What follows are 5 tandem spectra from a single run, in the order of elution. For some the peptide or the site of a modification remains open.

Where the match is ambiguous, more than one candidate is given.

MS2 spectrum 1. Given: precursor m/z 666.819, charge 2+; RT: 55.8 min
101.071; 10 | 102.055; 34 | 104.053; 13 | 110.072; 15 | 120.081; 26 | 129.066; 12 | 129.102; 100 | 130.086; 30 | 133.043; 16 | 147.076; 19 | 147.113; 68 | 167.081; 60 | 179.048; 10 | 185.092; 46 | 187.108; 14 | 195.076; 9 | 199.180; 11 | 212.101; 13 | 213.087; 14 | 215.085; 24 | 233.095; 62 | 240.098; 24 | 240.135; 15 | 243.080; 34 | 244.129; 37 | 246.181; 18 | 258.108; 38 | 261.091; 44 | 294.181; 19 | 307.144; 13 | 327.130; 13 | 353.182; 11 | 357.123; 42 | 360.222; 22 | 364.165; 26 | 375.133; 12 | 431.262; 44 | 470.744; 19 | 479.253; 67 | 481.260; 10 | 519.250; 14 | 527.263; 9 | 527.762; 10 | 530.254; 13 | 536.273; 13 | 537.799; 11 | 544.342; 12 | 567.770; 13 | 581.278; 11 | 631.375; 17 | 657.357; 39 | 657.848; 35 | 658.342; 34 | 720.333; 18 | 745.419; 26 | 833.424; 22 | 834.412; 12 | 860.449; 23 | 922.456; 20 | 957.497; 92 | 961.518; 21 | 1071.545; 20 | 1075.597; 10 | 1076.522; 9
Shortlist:
- EMNPDNSIANVK at M+1, firm, 99%
Explained intensity: 57% | Protein: Calponin-homology (CH) domain-containing protein (NEMVEDRAFT_v1g240553, A7RTE6) | Residues the ladder does not order: E1-M2
Ions assigned:
101.071; 10 unknown | 102.055; 34 a1 | 104.053; 13 imm(M) | 110.072; 15 unknown | 120.081; 26 unknown | 129.066; 12 unknown | 129.102; 100 y1-H2O | 130.086; 30 y1-NH3 | 133.043; 16 unknown | 147.076; 19 unknown | 147.113; 68 y1 | 167.081; 60 unknown | 179.048; 10 unknown | 185.092; 46 int PD-CO | 187.108; 14 unknown | 195.076; 9 unknown | 199.180; 11 unknown | 212.101; 13 int NP | 213.087; 14 int PD | 215.085; 24 unknown | 233.095; 62 a2 | 240.098; 24 unknown | 240.135; 15 unknown | 243.080; 34 b2-H2O | 244.129; 37 unknown | 246.181; 18 y2 | 258.108; 38 unknown | 261.091; 44 b2 | 294.181; 19 unknown | 307.144; 13 unknown | 327.130; 13 int NPD | 353.182; 11 unknown | 357.123; 42 b3-H2O | 360.222; 22 y3 | 364.165; 26 unknown | 375.133; 12 b3 | 431.262; 44 y4 | 470.744; 19 y9-NH3^2 | 479.253; 67 y9^2 | 481.260; 10 unknown | 519.250; 14 unknown | 527.263; 9 y10-H2O^2 | 527.762; 10 y10-NH3^2 | 530.254; 13 unknown | 536.273; 13 y10^2 | 537.799; 11 unknown | 544.342; 12 y5 | 567.770; 13 unknown | 581.278; 11 unknown | 631.375; 17 y6 | 657.357; 39 unknown | 657.848; 35 unknown | 658.342; 34 unknown | 720.333; 18 unknown | 745.419; 26 y7 | 833.424; 22 unknown | 834.412; 12 unknown | 860.449; 23 y8 | 922.456; 20 unknown | 957.497; 92 y9 | 961.518; 21 unknown | 1071.545; 20 y10 | 1075.597; 10 unknown | 1076.522; 9 unknown

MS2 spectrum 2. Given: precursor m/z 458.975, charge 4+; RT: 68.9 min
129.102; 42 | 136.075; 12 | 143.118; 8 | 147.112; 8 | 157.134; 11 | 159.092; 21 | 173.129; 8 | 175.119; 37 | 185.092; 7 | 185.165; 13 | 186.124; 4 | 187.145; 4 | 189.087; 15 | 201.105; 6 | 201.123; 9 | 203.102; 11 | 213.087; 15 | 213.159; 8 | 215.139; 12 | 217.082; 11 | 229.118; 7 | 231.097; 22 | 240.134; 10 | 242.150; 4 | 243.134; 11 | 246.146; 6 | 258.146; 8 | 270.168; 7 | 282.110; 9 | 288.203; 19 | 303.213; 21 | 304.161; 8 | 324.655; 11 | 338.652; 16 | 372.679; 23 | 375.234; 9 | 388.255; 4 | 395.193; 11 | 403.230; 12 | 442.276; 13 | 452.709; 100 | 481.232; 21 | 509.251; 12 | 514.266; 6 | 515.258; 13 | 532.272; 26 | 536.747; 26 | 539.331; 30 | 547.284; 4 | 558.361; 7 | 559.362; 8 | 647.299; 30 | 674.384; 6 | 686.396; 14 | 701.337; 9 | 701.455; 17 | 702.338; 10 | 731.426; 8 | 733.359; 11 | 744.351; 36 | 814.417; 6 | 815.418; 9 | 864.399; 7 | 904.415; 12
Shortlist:
- HQHC(cam)LLDIAPDEVER at M+1, firm, 99%
Explained intensity: 37% | Protein: Tight junction protein ZO-1 (NEMVEDRAFT_v1g242549, A7S398) | Residues the ladder does not order: H1-C4
Ions assigned:
129.102; 42 unknown | 136.075; 12 unknown | 143.118; 8 unknown | 147.112; 8 unknown | 157.134; 11 unknown | 159.092; 21 unknown | 173.129; 8 unknown | 175.119; 37 y1 | 185.092; 7 unknown | 185.165; 13 unknown | 186.124; 4 unknown | 187.145; 4 unknown | 189.087; 15 unknown | 201.105; 6 unknown | 201.123; 9 unknown | 203.102; 11 unknown | 213.087; 15 unknown | 213.159; 8 unknown | 215.139; 12 unknown | 217.082; 11 unknown | 229.118; 7 unknown | 231.097; 22 unknown | 240.134; 10 unknown | 242.150; 4 unknown | 243.134; 11 unknown | 246.146; 6 unknown | 258.146; 8 unknown | 270.168; 7 unknown | 282.110; 9 b4^2 | 288.203; 19 unknown | 303.213; 21 unknown | 304.161; 8 y2 | 324.655; 11 unknown | 338.652; 16 b5^2 | 372.679; 23 y6^2 | 375.234; 9 unknown | 388.255; 4 unknown | 395.193; 11 b6^2 | 403.230; 12 y3 | 442.276; 13 unknown | 452.709; 100 b7^2 | 481.232; 21 unknown | 509.251; 12 b8^2 | 514.266; 6 y4-H2O | 515.258; 13 unknown | 532.272; 26 y4 | 536.747; 26 unknown | 539.331; 30 unknown | 547.284; 4 unknown | 558.361; 7 unknown | 559.362; 8 unknown | 647.299; 30 y5 | 674.384; 6 unknown | 686.396; 14 unknown | 701.337; 9 unknown | 701.455; 17 unknown | 702.338; 10 unknown | 731.426; 8 unknown | 733.359; 11 unknown | 744.351; 36 y6 | 814.417; 6 unknown | 815.418; 9 unknown | 864.399; 7 unknown | 904.415; 12 b7

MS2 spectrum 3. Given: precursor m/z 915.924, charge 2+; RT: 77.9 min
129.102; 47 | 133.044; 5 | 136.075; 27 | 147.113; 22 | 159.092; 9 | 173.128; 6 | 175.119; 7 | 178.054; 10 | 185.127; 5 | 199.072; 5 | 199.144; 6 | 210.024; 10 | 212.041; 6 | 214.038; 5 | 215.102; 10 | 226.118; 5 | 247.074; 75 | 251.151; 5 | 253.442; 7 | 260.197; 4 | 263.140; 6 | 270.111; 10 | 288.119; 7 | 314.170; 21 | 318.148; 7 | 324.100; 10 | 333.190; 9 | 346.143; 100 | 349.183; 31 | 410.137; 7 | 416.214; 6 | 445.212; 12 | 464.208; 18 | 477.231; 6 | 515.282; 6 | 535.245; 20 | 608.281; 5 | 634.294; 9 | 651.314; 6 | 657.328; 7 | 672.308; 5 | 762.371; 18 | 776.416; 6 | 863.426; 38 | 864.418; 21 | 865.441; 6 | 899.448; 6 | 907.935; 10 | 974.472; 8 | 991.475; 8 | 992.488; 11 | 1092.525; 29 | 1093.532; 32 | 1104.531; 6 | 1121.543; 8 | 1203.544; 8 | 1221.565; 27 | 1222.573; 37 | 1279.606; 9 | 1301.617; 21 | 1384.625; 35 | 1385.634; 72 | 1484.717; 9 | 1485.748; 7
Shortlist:
- MDVVYETQTNIADSSR at M+2, firm, 99%
Explained intensity: 65% | Protein: Band 7 domain-containing protein (NEMVEDRAFT_v1g189130, A7SF43) | Residues the ladder does not order: M1-D2, N10-I11
Ions assigned:
129.102; 47 unknown | 133.044; 5 unknown | 136.075; 27 imm(Y) | 147.113; 22 unknown | 159.092; 9 unknown | 173.128; 6 unknown | 175.119; 7 y1 | 178.054; 10 unknown | 185.127; 5 int IA | 199.072; 5 unknown | 199.144; 6 int VV | 210.024; 10 unknown | 212.041; 6 unknown | 214.038; 5 unknown | 215.102; 10 int DV | 226.118; 5 unknown | 247.074; 75 b2 | 251.151; 5 unknown | 253.442; 7 unknown | 260.197; 4 unknown | 263.140; 6 int VY | 270.111; 10 unknown | 288.119; 7 unknown | 314.170; 21 int DVV | 318.148; 7 a3 | 324.100; 10 unknown | 333.190; 9 unknown | 346.143; 100 b3 | 349.183; 31 y3 | 410.137; 7 unknown | 416.214; 6 unknown | 445.212; 12 b4 | 464.208; 18 y4 | 477.231; 6 int DVVY | 515.282; 6 unknown | 535.245; 20 y5 | 608.281; 5 b5 | 634.294; 9 unknown | 651.314; 6 unknown | 657.328; 7 unknown | 672.308; 5 unknown | 762.371; 18 y7 | 776.416; 6 unknown | 863.426; 38 y8 | 864.418; 21 unknown | 865.441; 6 unknown | 899.448; 6 unknown | 907.935; 10 unknown | 974.472; 8 unknown | 991.475; 8 y9 | 992.488; 11 unknown | 1092.525; 29 y10 | 1093.532; 32 y10 isotope | 1104.531; 6 unknown | 1121.543; 8 unknown | 1203.544; 8 y11-H2O | 1221.565; 27 y11 | 1222.573; 37 y11 isotope | 1279.606; 9 unknown | 1301.617; 21 unknown | 1384.625; 35 y12 | 1385.634; 72 y12 isotope | 1484.717; 9 unknown | 1485.748; 7 unknown

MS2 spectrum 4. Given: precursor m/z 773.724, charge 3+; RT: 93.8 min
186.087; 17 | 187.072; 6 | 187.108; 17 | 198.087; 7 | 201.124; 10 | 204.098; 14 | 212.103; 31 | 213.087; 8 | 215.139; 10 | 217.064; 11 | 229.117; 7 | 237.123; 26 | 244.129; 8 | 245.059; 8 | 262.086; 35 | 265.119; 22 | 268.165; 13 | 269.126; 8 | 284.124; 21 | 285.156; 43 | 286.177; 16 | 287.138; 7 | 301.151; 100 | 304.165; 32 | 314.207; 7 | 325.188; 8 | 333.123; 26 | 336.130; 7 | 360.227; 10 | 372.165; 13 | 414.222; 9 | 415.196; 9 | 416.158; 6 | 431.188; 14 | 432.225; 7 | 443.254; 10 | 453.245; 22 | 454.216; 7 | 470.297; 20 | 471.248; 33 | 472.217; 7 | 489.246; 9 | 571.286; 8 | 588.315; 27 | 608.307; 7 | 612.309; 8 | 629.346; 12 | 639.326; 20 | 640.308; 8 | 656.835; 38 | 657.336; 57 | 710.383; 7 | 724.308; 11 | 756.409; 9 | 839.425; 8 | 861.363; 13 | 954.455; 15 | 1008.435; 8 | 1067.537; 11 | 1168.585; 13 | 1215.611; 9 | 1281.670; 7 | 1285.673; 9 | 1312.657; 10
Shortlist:
- M(ox)NATATELKGESEAVKDLLPNA at M+1, tentative, 60%
- anything else, tentative, 40%
Ions assigned:
186.087; 17 y2-H2O | 187.072; 6 y2-NH3 | 187.108; 17 unknown | 198.087; 7 b2-CH4SO | 201.124; 10 unknown | 204.098; 14 y2 | 212.103; 31 unknown | 213.087; 8 unknown | 215.139; 10 unknown | 217.064; 11 unknown | 229.117; 7 unknown | 237.123; 26 unknown | 244.129; 8 int ATA | 245.059; 8 b2-NH3 | 262.086; 35 b2 | 265.119; 22 unknown | 268.165; 13 unknown | 269.126; 8 b3-CH4SO | 284.124; 21 y3-NH3 | 285.156; 43 unknown | 286.177; 16 unknown | 287.138; 7 unknown | 301.151; 100 y3 | 304.165; 32 unknown | 314.207; 7 unknown | 325.188; 8 int LPN | 333.123; 26 b3 | 336.130; 7 unknown | 360.227; 10 unknown | 372.165; 13 unknown | 414.222; 9 unknown | 415.196; 9 unknown | 416.158; 6 b4-H2O | 431.188; 14 unknown | 432.225; 7 unknown | 443.254; 10 unknown | 453.245; 22 unknown | 454.216; 7 unknown | 470.297; 20 int KDLL | 471.248; 33 unknown | 472.217; 7 unknown | 489.246; 9 unknown | 571.286; 8 unknown | 588.315; 27 unknown | 608.307; 7 unknown | 612.309; 8 unknown | 629.346; 12 unknown | 639.326; 20 unknown | 640.308; 8 unknown | 656.835; 38 unknown | 657.336; 57 unknown | 710.383; 7 unknown | 724.308; 11 unknown | 756.409; 9 unknown | 839.425; 8 unknown | 861.363; 13 unknown | 954.455; 15 unknown | 1008.435; 8 unknown | 1067.537; 11 unknown | 1168.585; 13 unknown | 1215.611; 9 unknown | 1281.670; 7 unknown | 1285.673; 9 y12 | 1312.657; 10 unknown

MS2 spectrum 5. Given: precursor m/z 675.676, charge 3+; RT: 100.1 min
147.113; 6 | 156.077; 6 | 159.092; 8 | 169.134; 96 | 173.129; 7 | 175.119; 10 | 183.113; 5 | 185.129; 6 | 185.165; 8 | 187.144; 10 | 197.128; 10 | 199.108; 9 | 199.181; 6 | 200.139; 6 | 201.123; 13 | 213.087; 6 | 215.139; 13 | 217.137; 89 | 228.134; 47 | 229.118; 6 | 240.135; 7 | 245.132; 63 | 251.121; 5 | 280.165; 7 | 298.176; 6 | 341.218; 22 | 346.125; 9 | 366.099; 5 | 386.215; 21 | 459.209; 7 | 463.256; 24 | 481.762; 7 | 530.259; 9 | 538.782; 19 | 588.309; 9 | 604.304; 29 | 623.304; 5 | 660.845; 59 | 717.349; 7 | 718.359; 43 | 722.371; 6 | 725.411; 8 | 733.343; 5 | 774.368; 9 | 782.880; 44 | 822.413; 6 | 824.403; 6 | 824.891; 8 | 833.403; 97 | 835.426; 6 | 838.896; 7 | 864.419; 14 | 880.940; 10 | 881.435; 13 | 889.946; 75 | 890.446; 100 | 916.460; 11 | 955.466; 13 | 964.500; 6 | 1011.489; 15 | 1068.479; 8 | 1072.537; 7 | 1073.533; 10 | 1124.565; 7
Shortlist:
- LMLTEDLMNGYSIRPGGR at M+2, firm, 99%
Explained intensity: 66% | Residues the ladder does not order: G10-R14, P15-G17
Ions assigned:
147.113; 6 unknown | 156.077; 6 unknown | 159.092; 8 unknown | 169.134; 96 unknown | 173.129; 7 int SI-CO | 175.119; 10 y1 | 183.113; 5 int SI-H2O | 185.129; 6 unknown | 185.165; 8 unknown | 187.144; 10 int LT-CO | 197.128; 10 int LT-H2O | 199.108; 9 unknown | 199.181; 6 unknown | 200.139; 6 unknown | 201.123; 13 int SI | 213.087; 6 unknown | 215.139; 13 int LT | 217.137; 89 a2 | 228.134; 47 unknown | 229.118; 6 int DL | 240.135; 7 unknown | 245.132; 63 b2 | 251.121; 5 unknown | 280.165; 7 unknown | 298.176; 6 unknown | 341.218; 22 unknown | 346.125; 9 int TED | 366.099; 5 unknown | 386.215; 21 y4 | 459.209; 7 int LTED | 463.256; 24 unknown | 481.762; 7 y9^2 | 530.259; 9 unknown | 538.782; 19 y10^2 | 588.309; 9 b5 | 604.304; 29 y11^2 | 623.304; 5 unknown | 660.845; 59 y12^2 | 717.349; 7 unknown | 718.359; 43 y13^2 | 722.371; 6 unknown | 725.411; 8 y7-NH3 | 733.343; 5 unknown | 774.368; 9 y14-NH3^2 | 782.880; 44 y14^2 | 822.413; 6 unknown | 824.403; 6 y15-H2O^2 | 824.891; 8 y15-NH3^2 | 833.403; 97 y15^2 | 835.426; 6 unknown | 838.896; 7 unknown | 864.419; 14 unknown | 880.940; 10 y16-H2O^2 | 881.435; 13 y16-NH3^2 | 889.946; 75 y16^2 | 890.446; 100 y16^2 isotope | 916.460; 11 unknown | 955.466; 13 y17^2 | 964.500; 6 unknown | 1011.489; 15 unknown | 1068.479; 8 unknown | 1072.537; 7 unknown | 1073.533; 10 unknown | 1124.565; 7 unknown

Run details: Species of origin: Nematostella vectensis. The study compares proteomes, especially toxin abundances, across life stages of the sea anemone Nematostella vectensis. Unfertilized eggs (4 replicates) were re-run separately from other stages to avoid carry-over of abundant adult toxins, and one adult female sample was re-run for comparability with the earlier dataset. Protein digestion was performed with trypsin. MS2 spectra: HCD, acquired on Q Exactive.